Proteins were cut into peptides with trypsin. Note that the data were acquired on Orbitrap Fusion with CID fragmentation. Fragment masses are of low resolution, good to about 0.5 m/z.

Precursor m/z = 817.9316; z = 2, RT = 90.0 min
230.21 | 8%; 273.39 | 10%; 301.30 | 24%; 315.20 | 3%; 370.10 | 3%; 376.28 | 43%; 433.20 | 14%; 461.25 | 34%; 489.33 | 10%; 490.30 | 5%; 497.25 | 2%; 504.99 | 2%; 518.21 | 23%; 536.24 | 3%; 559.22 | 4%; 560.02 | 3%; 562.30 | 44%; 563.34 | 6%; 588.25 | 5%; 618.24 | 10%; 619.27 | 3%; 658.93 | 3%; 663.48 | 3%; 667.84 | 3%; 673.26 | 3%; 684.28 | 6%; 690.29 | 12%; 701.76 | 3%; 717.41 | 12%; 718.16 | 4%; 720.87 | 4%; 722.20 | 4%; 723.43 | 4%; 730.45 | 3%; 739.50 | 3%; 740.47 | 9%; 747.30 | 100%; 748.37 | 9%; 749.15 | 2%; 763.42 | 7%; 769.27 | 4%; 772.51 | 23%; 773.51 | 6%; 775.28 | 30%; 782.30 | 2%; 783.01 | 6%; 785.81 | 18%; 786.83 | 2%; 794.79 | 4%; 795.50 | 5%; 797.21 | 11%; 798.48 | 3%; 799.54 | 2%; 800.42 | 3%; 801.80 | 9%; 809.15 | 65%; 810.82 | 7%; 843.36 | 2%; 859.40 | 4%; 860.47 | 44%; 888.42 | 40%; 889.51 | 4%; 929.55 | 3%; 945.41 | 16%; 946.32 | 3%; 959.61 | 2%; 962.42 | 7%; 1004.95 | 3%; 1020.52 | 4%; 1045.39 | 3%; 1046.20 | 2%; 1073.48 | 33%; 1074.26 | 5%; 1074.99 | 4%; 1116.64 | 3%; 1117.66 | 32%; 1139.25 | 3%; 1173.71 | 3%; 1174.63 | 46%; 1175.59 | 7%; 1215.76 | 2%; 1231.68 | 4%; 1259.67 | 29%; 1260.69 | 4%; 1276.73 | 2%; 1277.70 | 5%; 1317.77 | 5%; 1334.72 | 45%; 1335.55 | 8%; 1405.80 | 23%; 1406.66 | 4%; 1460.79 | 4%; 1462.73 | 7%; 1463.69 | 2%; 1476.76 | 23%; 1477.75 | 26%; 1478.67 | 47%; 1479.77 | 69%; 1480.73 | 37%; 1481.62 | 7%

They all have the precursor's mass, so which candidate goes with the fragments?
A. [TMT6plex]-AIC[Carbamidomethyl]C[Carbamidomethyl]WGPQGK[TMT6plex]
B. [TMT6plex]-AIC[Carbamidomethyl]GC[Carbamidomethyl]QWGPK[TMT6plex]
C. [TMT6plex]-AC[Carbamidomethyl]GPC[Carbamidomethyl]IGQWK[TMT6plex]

Chosen: C ([TMT6plex]-AC[Carbamidomethyl]GPC[Carbamidomethyl]IGQWK[TMT6plex]). Ion matches (b and y): 7 for A, 6 for B and 20 for C.

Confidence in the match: 0.99
Interpreted peaks: y4 = 747.30, p-H2O++ = 809.15, y8 = 1174.63, y9 = 1334.72, y2 = 562.30, y5 = 860.47, y1 = 376.28, b6 = 888.42, b2 = 461.25, b8 = 1073.48, y7 = 1117.66, b5 = 775.28, b9 = 1259.67, b1 = 301.30, b3 = 518.21, b7 = 945.41, a2 = 433.20, y3 = 690.29, y4 isotope = 748.37, y9 isotope = 1335.55, y8 isotope = 1175.59, y2 isotope = 563.34, y6 = 1020.52, b9 isotope = 1260.69, b6 isotope = 889.51, y4-NH3 = 730.45, y9++ = 667.84, b7 isotope = 946.32